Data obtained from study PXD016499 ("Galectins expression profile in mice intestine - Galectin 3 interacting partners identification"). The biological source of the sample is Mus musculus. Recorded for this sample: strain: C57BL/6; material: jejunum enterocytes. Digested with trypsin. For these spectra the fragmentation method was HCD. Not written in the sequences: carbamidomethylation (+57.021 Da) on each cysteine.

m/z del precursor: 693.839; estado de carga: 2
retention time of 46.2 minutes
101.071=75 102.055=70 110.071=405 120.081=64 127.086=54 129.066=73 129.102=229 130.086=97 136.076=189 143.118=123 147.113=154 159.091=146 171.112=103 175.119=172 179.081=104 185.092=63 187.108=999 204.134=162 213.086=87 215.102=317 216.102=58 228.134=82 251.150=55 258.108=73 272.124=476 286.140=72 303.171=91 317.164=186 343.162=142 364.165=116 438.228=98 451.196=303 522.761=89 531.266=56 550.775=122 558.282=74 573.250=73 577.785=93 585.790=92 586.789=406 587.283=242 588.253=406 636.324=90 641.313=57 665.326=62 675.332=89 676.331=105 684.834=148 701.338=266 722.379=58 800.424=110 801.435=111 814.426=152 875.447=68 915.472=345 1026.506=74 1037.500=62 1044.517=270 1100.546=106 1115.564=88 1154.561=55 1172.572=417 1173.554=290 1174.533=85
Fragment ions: no assignments
Possible identities: no reliable match
Observed mass: 1385.663 Da